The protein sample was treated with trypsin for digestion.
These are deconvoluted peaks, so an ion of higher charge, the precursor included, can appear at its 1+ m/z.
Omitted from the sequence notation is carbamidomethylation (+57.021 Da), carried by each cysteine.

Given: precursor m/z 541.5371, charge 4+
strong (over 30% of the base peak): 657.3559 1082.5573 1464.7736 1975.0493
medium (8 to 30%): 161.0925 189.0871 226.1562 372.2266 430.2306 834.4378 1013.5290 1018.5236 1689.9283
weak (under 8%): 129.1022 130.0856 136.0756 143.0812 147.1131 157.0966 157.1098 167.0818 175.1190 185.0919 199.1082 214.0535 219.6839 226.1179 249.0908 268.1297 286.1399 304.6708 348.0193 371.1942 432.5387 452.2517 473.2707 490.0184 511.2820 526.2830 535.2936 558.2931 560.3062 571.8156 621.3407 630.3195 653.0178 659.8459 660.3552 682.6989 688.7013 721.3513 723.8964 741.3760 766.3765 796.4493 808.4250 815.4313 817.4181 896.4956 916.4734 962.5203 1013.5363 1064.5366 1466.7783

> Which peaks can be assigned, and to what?
  129.1022 y1-H2O
  130.0856 y1-NH3
  147.1131 y1
  157.0966 int SP-CO
  161.0925 a2
  167.0818 int SP-H2O
  185.0919 int SP
  189.0871 b2
  199.1082 int TP
  226.1179 int PQ
  226.1562 int PK
  268.1297 b3-H2O
  286.1399 b3
  372.2266 y3
  452.2517 int KPPE
  473.2707 y4
  560.3062 y5
  630.3195 b19(3+)
  657.3559 y6
  815.4313 y8
  916.4734 y9
  1013.5290 y10
  1464.7736 y14
  1689.9283 y16
  1975.0493 y19

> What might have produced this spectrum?
1) TSPSTPKPPEKPTSAPSTPQK	confident